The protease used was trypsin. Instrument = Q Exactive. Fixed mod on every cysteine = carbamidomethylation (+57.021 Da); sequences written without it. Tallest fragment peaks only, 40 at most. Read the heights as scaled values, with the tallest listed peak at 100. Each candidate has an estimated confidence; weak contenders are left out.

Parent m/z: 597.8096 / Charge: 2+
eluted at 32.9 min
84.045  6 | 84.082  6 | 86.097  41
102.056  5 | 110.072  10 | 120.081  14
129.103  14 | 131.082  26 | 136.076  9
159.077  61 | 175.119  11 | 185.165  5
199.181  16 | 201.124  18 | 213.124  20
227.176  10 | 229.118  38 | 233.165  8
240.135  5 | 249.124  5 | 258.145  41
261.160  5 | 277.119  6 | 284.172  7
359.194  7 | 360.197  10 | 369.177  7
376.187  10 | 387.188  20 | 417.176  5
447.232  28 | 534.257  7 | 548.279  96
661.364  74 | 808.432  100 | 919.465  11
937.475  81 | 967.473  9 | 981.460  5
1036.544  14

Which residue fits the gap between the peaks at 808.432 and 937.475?
The gap equals 129.043 and corresponds to glutamate (E), which has a residue mass of 129.043.

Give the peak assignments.
84.045 = E-18 immonium | 86.097 = L/I immonium | 102.056 = E immonium | 120.081 = F immonium | 131.082 = a2 | 159.077 = b2 | 175.119 = y1 | 201.124 = internal VE-28 | 229.118 = internal VE | 233.165 = internal FI-28 | 240.135 = b3-18 | 249.124 = internal EF-28 | 258.145 = b3 | 261.160 = internal FI | 277.119 = internal EF | 359.194 = a4 | 360.197 = y3 | 369.177 = b4-18 | 376.187 = internal VEF | 387.188 = b4 | 447.232 = y4 | 534.257 = b5 | 548.279 = y5 | 661.364 = y6 | 808.432 = y7 | 919.465 = y8-18 | 937.475 = y8 | 1036.544 = y9

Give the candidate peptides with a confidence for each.
- SAVEFITSNAR (confidence 0.99)